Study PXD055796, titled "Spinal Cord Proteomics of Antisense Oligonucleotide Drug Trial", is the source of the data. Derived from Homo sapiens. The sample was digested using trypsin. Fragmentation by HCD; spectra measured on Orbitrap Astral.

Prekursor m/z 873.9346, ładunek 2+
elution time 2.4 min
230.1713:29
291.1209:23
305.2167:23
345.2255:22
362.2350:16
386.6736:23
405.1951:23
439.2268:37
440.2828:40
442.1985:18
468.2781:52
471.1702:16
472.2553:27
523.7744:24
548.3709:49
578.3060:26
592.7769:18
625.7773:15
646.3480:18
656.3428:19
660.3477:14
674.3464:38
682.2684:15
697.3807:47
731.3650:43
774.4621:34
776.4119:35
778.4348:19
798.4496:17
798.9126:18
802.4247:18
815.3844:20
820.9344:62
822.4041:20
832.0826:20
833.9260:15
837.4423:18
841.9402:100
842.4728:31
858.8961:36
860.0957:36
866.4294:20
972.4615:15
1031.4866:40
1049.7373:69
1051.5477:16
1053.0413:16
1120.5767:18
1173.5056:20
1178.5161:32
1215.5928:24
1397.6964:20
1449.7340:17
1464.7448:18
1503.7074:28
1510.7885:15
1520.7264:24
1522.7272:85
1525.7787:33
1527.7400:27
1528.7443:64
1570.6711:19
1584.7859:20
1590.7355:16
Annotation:
345.23  y(3)
674.35  y(6)
468.28  b(1)
697.38  b(3)
656.34  y(6)-H2O
1215.59  y(11)-CH4SO
440.28  a(1)
841.94  precursor-CH4SO++
305.22  intact tag
Best candidate: [TMTpro]-YTQQTM[Oxidation]EEALGR
Match confidence: 90%
Modifications: a TMTpro tag on the N-terminus and oxidation on M6
Theoretical neutral mass: 1745.8579 Da
Error: -1.9 ppm
Share of listed intensity explained: 20%
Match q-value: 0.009
Source protein: von Willebrand factor A domain-containing protein 5A (VWA5A, O00534)
Protein positions: 345-356
Protein's organism: Homo sapiens
Precursor neutral mass: 1745.855 Da